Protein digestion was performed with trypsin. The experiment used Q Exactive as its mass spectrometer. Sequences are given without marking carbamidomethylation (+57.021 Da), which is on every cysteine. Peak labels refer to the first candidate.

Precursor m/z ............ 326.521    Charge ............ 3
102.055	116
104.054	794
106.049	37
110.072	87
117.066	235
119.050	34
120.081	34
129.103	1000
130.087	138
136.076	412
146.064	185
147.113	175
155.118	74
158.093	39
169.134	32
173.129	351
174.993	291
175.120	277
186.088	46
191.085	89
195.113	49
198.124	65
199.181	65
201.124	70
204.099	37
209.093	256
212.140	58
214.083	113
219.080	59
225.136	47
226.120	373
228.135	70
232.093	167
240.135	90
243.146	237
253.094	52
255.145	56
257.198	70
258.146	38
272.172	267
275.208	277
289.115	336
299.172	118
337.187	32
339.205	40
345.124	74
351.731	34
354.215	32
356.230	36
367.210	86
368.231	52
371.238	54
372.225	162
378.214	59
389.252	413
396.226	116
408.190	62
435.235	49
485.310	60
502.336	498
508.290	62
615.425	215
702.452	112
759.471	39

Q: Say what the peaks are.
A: 129.103 [y1-H2O+] | 104.054 [M immonium] | 502.336 [y4+] | 389.252 [y3+] | 275.208 [y2+] | 615.425 [y5+] | 147.113 [y1+] | 232.093 [int(SGS)] | 372.225 [y3-NH3+] | 130.087 [y1-NH3+] | 214.083 [int(SGS-H2O)] | 702.452 [y6+] | 240.135 [int(GSI-H2O)] | 191.085 [a2+] | 345.124 [b4-H2O+] | 257.198 [y2-H2O+] | 485.310 [y4-NH3+] | 219.080 [b2+] | 371.238 [y7-H2O++] | 759.471 [y7+] | 258.146 [int(GSI)] | 356.230 [int(INK)] | 351.731 [y6++]

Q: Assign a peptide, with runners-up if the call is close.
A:
1. MSGSIINKK (99%)

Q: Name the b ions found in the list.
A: b2.